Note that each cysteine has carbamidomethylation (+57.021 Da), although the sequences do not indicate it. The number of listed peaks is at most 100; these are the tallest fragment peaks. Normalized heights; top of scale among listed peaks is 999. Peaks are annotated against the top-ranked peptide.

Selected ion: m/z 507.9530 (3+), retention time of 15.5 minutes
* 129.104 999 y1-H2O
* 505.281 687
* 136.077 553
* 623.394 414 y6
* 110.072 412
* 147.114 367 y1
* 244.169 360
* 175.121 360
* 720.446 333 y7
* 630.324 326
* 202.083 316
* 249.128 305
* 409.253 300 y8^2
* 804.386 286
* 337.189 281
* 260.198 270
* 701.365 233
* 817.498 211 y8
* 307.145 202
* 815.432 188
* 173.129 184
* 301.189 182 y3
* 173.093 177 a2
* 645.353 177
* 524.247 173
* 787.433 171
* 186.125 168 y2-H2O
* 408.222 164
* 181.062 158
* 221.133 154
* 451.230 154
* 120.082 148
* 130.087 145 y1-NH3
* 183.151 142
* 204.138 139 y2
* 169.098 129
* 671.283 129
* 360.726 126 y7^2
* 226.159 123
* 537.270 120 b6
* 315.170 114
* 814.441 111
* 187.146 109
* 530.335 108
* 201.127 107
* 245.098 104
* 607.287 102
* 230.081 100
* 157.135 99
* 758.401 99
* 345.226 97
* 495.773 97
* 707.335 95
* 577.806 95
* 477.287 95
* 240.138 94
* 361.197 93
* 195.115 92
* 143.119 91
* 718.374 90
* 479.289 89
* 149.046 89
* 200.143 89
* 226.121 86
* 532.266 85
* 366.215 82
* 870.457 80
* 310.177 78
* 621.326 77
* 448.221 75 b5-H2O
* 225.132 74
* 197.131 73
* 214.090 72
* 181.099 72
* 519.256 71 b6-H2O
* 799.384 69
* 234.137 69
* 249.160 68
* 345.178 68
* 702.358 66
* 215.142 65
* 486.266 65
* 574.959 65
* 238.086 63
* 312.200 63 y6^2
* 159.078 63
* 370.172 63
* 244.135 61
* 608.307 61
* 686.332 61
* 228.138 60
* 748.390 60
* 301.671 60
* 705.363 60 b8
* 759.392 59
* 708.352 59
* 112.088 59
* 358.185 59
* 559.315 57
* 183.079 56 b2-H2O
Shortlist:
1. EAPPAAPAPPPPKPGK	very high
Mods: none | Elemental formula: C71H112N18O19 | Calculated mass: 1520.8351 Da | Mass error: +1.3 ppm | Intensity explained: 26% | Bonds covered: 7 of 15 | From protein: V-set and transmembrane domain-containing protein 2-like protein (VSTM2L, Q96N03) | Taxon: Homo sapiens | Specificity: one end was not made by the enzyme | Residues whose order the peaks leave open: E1-A6, P7-A8, P11-K13

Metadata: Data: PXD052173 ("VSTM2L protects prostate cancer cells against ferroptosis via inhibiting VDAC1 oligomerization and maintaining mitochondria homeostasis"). Organism of origin: Homo sapiens. The digestion used trypsin. Peptides were fragmented with HCD and the spectra were recorded on Q Exactive HF.